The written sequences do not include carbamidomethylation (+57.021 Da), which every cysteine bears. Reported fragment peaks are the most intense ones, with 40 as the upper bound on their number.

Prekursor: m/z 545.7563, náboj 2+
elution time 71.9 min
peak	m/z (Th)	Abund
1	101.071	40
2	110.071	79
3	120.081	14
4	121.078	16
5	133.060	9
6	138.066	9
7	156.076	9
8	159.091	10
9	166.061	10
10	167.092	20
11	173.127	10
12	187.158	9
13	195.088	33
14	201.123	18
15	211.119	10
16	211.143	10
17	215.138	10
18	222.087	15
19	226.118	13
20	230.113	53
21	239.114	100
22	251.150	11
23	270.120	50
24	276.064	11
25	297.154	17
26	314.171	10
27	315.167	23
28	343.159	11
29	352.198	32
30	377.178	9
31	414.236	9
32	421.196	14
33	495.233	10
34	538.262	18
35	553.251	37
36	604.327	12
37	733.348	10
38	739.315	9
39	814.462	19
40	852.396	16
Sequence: THLADPWHN
Reliability: 99%
Share of listed intensity explained: 49%
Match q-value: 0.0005
Neutral mass: 1089.498 Da
Residues the ladder does not order: A4-D5, P6-W7
Ions assigned: Imm-H at 110.071; y1 at 133.060; Imm-W at 159.091; a2 at 211.119; b2 at 239.114; internal HL at 251.150; y2 at 270.120; b3 at 352.198; internal PWH at 421.196; y8 2+ at 495.233; b5 at 538.262; y4 at 553.251; y6 at 739.315; y7 at 852.396

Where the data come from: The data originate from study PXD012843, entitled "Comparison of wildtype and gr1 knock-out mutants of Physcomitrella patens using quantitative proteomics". Organism(s): Physcomitrium patens. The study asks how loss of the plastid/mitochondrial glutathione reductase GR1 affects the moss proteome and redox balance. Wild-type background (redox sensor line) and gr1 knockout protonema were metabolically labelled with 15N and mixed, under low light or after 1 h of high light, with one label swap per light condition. The sample: material: protonema; treatment: low light; mixed genotypes: wild type background (plastid roGFP2 sensor line) and gr1 knockout. The sample was digested using trypsin. Instrument: Q Exactive, HCD.